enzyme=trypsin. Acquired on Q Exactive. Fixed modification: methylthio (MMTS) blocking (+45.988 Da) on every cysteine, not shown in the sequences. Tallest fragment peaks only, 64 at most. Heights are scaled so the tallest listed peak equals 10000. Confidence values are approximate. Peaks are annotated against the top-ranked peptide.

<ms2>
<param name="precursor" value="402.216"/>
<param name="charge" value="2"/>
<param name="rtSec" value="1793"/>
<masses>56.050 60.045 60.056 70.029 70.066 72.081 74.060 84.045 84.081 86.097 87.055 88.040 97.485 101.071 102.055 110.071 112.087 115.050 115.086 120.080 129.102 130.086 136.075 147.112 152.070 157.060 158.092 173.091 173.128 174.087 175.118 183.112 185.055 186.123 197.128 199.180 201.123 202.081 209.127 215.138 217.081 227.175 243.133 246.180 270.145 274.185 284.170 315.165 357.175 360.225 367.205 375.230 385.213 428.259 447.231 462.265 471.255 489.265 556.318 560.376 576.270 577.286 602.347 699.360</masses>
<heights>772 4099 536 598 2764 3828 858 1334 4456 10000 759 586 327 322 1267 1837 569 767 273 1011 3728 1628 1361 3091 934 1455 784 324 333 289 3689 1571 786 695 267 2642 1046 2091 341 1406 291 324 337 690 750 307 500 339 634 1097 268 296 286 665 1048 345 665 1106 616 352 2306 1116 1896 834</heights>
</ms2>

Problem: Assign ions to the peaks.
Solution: y1 (147.11), y2 (246.18), y3 (360.23), y4 (489.27), y5 (602.35), b2 (202.08), b3 (315.17), y1-H2O (129.10), y1-NH3 (130.09), y4-H2O (471.26), y6-NH3 (699.36), b2-NH3 (185.06), a1 (60.05), a2 (174.09), internal-NLE (357.18), imm V (72.08), imm E-H2O (84.05), imm K-NH3 (84.08), imm L/I (86.10), imm N (87.06), imm E (102.06)

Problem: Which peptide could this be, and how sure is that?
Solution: SNLENVK
Probability correct: 0.99